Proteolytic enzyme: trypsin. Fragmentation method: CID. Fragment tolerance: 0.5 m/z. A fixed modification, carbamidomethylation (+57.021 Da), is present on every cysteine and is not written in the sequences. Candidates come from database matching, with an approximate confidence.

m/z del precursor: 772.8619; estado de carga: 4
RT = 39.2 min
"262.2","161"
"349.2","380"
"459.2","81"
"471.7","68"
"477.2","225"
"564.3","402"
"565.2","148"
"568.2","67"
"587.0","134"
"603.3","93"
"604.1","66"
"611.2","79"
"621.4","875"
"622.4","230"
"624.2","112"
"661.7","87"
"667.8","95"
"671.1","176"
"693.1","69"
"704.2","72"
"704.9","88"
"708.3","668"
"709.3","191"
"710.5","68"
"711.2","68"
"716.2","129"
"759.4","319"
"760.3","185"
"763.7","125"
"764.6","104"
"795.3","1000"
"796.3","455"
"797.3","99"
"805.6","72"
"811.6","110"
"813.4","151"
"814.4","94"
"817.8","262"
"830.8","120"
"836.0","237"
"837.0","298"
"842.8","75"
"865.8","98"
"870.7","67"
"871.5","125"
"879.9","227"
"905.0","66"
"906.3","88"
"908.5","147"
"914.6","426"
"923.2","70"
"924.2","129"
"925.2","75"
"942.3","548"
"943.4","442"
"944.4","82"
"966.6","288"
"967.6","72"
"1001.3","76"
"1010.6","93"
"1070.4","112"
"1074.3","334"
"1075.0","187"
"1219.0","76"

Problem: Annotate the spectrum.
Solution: {"y2 +SR": 262.2, "y3 +S": 349.2, "y4 +Q": 477.2, "y5 +S": 564.3, "y6 +G": 621.4, "y7 +S": 708.3, "y8 +S": 795.3, "y9 +F": 942.3, "y9(2+)": 471.7, "y10 +Q": 1070.4, "y22(3+)": 759.4, "b7": 813.4, "b11(2+)": 611.2, "b15(2+)": 836.0, "b16(2+) +S": 879.9, "b17(2+) +S": 923.2, "b18(2+) +S": 966.6, "b20(2+) +SQ": 1074.3, "y4-18": 459.2, "y5 M+1": 565.2, "y6 M+1": 622.4, "y7 M+1": 709.3, "y8 M+1": 796.3, "b7 M+1": 814.4}

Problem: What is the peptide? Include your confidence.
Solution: RLLEGEDAHLSSSQFSSSSQFSSGSQSSR 0.99

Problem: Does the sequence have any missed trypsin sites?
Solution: 1, located after R1.

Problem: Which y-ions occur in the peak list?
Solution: y2, y3, y4, y5, y6, y7, y8, y9, y10 and y22.